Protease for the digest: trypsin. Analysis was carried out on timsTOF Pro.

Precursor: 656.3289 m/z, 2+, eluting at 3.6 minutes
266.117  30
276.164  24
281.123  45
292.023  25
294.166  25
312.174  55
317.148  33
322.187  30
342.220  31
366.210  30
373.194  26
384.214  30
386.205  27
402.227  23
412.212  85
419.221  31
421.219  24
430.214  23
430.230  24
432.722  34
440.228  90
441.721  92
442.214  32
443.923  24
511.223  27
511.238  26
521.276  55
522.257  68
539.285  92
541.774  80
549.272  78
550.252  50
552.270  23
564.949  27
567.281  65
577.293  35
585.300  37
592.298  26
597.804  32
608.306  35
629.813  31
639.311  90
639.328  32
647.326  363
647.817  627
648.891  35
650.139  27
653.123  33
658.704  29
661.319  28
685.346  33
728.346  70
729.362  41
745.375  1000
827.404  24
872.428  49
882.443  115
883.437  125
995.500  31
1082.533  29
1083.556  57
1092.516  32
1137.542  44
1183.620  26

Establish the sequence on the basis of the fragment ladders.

Precursor (2+) at m/z 656.3289: neutral mass 1310.643 Da.

y series, read from the C-terminus, beginning at water plus a proton (19.018):
y2 312.174: +293.156 = perhaps H + R (order unknown)
y3 440.228: +128.054 = Q
y4 577.293: +137.065 = H
y6 745.375: +168.082 = perhaps A + P (order unknown)
y7 882.443: +137.068 = H
y(n) 1183.620: +301.177 = an unassigned stretch
Interval from the last y ion to the full peptide (MH+): 128.03 = Q

The b ions, taken from the N-terminus, build up from a proton (1.007):
b(n) 317.148: +316.141 = perhaps C(+57.02) + R (order unknown)
b(n) 430.230: +113.082 = L/I
b(n) 567.281: +137.051 = H
b(n) 872.428: +305.147 = an unassigned stretch
b(n) 1137.542: +265.114 = perhaps H + Q (order unknown)
Spacing between the final b ion and MH+ minus water: 156.10 = R

b 317.148 plus y 1183.620 differs from the neutral mass plus two protons by 188.11 = an unassigned stretch
b 1137.542 plus y 312.174 differs from the neutral mass plus two protons by 137.06 = H

From these steps alone: Q[188.11]LH[168.082]HQHR. Leu and Ile weigh the same, so both are written L.

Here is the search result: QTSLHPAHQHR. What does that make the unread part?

TS accounts for the 188.11 gap (calc. 188.080).
PA accounts for the 168.082 gap (calc. 168.090).
The whole peptide comes to 1310.659 Da, against 1310.643 measured.

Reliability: 0.99
Annotated peaks:
| m/z | ion |
|---|---|
| 745.38 | y6 |
| 647.82 | precursor-NH3²⁺ |
| 647.33 | precursor-H2O²⁺ |
| 882.44 | y7 |
| 441.72 | y7²⁺ |
| 539.29 | a5 |
| 440.23 | y3 |
| 412.21 | b4-H2O |
| 541.77 | y9²⁺ |
| 549.27 | b5-H2O |
| 728.35 | y6-NH3 |
| 567.28 | b5 |
| 312.17 | y2 |
| 550.25 | b5-NH3 |
| 872.43 | b8 |
| 1137.54 | b10 |
| 577.29 | y4 |
| 317.15 | b3 |
| 995.50 | y8 |
| 1082.53 | y9 |
| 373.19 | y6²⁺ |
| 1183.62 | y10 |
| 592.30 | y10²⁺ |
| 294.17 | y2-H2O |
| 430.23 | b4 |